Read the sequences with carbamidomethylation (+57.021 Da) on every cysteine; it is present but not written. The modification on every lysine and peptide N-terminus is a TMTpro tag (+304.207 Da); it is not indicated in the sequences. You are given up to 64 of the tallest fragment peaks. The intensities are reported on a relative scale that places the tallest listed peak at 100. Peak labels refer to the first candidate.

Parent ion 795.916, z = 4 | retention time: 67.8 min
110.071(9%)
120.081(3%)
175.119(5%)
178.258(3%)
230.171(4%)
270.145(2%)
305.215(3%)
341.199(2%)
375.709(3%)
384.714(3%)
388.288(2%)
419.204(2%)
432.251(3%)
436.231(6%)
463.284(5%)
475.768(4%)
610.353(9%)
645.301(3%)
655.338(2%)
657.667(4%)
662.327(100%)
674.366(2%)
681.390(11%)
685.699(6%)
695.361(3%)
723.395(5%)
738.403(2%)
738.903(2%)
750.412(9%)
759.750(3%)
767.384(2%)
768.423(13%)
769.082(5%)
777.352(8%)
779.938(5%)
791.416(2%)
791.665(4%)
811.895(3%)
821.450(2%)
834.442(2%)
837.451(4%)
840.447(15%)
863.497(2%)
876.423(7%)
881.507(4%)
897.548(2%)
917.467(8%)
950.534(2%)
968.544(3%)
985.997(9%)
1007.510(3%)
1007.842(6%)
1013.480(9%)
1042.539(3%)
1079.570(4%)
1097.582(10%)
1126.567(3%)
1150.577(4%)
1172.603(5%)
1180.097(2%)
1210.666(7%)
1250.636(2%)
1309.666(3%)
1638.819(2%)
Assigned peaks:
- 110.071: imm(H)
- 120.081: imm(F)
- 175.119: y1
- 305.215: whole tag
- 419.204: y3-NH3
- 436.231: y3
- 463.284: b2
- 610.353: b3
- 645.301: y5-NH3
- 657.667: y13+++
- 662.327: y5
- 674.366: b10++
- 681.390: b4
- 685.699: b13+++
- 695.361: y14+++
- 723.395: b14+++
- 750.412: b5-H2O
- 767.384: y16+++
- 768.423: b5
- 769.082: b15+++
- 777.352: y6
- 779.938: y10++
- 791.416: prec-H2O++++
- 791.665: prec-NH3++++
- 811.895: b12++
- 821.450: int(CDKL)
- 837.451: y11++
- 840.447: b17+++
- 863.497: b6-H2O
- 876.423: y7
- 881.507: b6
- 917.467: y12++
- 950.534: b7-H2O
- 968.544: b7
- 985.997: y13++
- 1013.480: y8
- 1042.539: y14++
- 1079.570: b8-H2O
- 1097.582: b8
- 1126.567: y9
- 1150.577: y16++
- 1210.666: b9
- 1250.636: y18++
Interpretation: GTFASLSELHCDKLHVDPENFR
ID confidence: 0.99
Other candidates: n/a
Cleavages seen: 18 of 21
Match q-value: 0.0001
Neutral mass: 3179.635 Da

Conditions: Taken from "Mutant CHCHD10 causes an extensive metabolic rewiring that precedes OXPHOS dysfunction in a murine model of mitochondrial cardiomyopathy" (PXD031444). This sample is of Mus musculus origin. The sample: material: heart. The proteins were cleaved with trypsin. The fragmentation method was HCD, and the measurements were made on Orbitrap Fusion Lumos.